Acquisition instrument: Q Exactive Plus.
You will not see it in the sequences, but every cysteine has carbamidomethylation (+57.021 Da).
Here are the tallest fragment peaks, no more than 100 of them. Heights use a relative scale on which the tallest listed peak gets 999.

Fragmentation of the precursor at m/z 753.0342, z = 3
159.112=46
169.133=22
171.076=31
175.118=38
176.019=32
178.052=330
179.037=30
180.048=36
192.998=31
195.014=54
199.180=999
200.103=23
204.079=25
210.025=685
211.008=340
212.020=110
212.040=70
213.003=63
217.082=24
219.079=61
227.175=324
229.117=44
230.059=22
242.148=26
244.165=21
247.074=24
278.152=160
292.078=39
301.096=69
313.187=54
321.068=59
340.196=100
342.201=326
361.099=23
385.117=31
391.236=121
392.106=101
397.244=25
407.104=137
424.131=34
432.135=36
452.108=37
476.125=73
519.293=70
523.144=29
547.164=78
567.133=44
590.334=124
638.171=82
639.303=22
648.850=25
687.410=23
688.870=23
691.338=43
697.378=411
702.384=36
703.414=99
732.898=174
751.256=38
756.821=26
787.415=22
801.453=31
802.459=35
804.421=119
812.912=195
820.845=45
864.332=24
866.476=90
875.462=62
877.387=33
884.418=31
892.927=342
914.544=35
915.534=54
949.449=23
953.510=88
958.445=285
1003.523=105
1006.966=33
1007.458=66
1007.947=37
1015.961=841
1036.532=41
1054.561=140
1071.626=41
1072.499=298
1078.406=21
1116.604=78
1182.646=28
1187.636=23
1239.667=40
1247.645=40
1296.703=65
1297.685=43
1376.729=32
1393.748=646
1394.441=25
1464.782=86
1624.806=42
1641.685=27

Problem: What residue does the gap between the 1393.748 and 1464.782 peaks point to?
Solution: Measured gap 71.034 versus residue mass 71.037: a match to alanine (A).

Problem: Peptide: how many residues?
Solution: Length: 20 residues.

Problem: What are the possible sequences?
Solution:
1. ILDMCCAPGGKTSYIAQLMK [99%]

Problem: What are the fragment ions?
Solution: {"278.152": "y2 +MK", "391.236": "y3 +L", "519.293": "y4 +Q", "590.334": "y5 +A", "703.414": "y6 +I", "866.476": "y7 +Y", "953.510": "y8 +S", "1054.561": "y9 +T", "1182.646": "y10 +K", "1239.667": "y11 +G", "1296.703": "y12 +G", "648.850": "y12²⁺", "1393.748": "y13 +P", "697.378": "y13²⁺", "1464.782": "y14 +A", "732.898": "y14²⁺", "1624.806": "y15 +C", "812.912": "y15²⁺", "892.927": "y16²⁺ +C", "958.445": "y17²⁺ +M", "639.303": "y17³⁺", "1015.961": "y18²⁺ +D", "1072.499": "y19²⁺ +L", "227.175": "b2 +IL", "342.201": "b3 +D", "864.332": "b7", "1376.729": "y13-NH3", "688.870": "y13-NH3²⁺", "884.418": "y16-NH3²⁺", "949.449": "y17-H2O²⁺", "199.180": "a2", "200.103": "int. AQ", "219.079": "int. DM-CO", "229.117": "int. LD", "242.148": "int. QL", "247.074": "int. DM", "292.078": "int. MC", "313.187": "int. IAQ", "321.068": "int. CC", "340.196": "int. PGGK", "392.106": "int. CCA", "407.104": "int. DMC", "452.108": "int. MCC", "523.144": "int. MCCA", "567.133": "int. DMCC", "1297.685": "y12+i"}